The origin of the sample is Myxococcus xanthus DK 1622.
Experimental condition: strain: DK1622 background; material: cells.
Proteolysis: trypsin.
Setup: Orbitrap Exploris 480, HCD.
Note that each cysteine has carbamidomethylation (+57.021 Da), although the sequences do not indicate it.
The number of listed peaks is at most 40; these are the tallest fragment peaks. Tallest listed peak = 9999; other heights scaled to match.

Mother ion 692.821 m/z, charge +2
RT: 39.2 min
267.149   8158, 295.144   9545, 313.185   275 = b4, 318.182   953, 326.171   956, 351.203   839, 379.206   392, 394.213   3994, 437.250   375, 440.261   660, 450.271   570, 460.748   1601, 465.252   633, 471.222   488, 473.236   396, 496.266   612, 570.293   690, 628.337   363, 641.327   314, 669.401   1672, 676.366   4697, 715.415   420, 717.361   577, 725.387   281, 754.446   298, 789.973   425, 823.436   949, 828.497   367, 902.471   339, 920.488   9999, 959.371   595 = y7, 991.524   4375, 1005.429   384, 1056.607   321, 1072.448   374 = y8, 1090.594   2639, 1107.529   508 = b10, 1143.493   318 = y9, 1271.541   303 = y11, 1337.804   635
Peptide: IGAALMQWVDVC with a sodium ion in place of a proton (+21.982 Da) (unlocalised)
Probability correct: 0.40